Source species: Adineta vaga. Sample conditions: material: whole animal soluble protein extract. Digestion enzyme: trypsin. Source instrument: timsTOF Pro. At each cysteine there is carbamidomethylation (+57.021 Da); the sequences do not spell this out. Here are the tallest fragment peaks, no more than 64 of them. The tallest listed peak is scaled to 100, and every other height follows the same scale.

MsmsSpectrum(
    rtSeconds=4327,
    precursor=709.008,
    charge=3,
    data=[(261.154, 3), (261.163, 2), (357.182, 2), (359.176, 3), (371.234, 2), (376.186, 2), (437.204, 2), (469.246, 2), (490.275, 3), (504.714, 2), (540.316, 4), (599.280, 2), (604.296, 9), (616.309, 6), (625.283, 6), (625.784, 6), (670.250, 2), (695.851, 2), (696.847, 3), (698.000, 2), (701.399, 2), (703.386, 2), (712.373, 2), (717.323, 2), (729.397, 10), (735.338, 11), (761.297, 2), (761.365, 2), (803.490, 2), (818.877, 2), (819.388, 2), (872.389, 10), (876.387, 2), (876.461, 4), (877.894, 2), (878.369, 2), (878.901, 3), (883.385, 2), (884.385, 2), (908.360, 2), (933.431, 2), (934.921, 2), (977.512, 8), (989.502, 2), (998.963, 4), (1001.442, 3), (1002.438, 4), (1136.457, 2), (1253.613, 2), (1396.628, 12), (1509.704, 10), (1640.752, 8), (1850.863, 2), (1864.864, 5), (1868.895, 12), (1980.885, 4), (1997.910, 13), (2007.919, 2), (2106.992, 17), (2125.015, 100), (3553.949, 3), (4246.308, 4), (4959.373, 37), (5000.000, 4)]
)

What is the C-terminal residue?
K, that is, lysine.

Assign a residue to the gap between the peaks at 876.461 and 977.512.
Difference 101.051, in line with threonine (T) (residue mass 101.048).

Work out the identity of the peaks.
261.154	y3
359.176	int. LNM
371.234	b3
376.186	y4
599.280	b5-NH3
604.296	y6
616.309	b5
625.283	y11²⁺
625.784	y11²⁺ iso1
695.851	b11²⁺
701.399	a6
712.373	b6-NH3
717.323	y7-H2O
729.397	b6
735.338	y7
761.365	b12²⁺
818.877	b13²⁺
872.389	y8
876.461	b7
877.894	y15²⁺
977.512	b8
998.963	y17²⁺
1001.442	y9
1253.613	b10
1396.628	y12
1509.704	y13
1640.752	y14
1850.863	y16-NH3
1864.864	b15
2125.015	parent

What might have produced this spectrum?
- KELNMIFTFEHMDLDGGK (confidence 99%)

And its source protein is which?
Glycosyl hydrolase family 13 catalytic domain-containing protein (EDS130_LOCUS3052, A0A813QER8, Adineta ricciae), residues 307 to 324 (other genes whose proteins hold it: 2).

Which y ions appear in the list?
y3, y4, y6, y7, y8, y9, y11, y12, y13, y14, y15 and y17.

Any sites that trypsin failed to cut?
1, located after K1.